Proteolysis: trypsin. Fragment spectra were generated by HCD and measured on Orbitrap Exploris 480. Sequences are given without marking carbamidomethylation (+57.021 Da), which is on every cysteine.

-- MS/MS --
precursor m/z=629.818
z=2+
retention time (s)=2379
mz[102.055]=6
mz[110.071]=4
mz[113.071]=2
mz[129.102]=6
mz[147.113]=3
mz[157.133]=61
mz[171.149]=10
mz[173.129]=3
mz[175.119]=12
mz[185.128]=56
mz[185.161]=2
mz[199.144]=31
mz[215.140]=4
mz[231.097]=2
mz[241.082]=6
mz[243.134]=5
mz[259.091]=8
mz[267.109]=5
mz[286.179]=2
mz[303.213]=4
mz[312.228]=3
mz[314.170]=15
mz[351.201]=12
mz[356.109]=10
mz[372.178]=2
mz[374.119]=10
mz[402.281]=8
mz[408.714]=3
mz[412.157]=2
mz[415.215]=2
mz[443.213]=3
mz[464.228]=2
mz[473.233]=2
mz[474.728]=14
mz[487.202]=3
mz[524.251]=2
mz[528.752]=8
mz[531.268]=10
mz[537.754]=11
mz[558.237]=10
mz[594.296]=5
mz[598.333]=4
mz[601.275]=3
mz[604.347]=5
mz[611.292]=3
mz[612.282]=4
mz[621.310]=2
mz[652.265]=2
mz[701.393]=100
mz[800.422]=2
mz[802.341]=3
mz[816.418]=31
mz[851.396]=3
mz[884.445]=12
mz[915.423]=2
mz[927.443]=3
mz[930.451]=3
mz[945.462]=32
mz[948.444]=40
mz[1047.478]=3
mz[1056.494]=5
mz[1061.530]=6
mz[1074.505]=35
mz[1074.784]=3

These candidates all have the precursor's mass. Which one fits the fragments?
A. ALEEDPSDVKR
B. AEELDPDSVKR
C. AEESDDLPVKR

The peptide is ALEEDPSDVKR (A).

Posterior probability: 99%
Peak annotations: y1 (175.119), y2 (303.213), y3 (402.281), y6 (701.393), y6^2 (351.201), y7 (816.418), y7^2 (408.714), y8 (945.462), y8^2 (473.233), y9 (1074.505), y9^2 (537.754), y10^2 (594.296), b2 (185.128), b3 (314.170), b4 (443.213), b5 (558.237), y8-18 (927.443), y8-18^2 (464.228), y9-18 (1056.494), y9-18^2 (528.752), a2 (157.133), a3 (286.179), a4 (415.215), int(LE-28) (215.140), int(EE-28) (231.097), int(EE-18) (241.082), int(LE) (243.134), int(EE) (259.091), int(EED-18) (356.109), int(LEE) (372.178), int(EED) (374.119), int(LEED) (487.202), imm E (102.055)
Probably mixed in: VVIPAKDM(+15.99)QDK [z=2] - y1 (147.113), b2 (199.144), b3 (312.228), y7 (851.396), y8 (948.444), y9 (1061.530)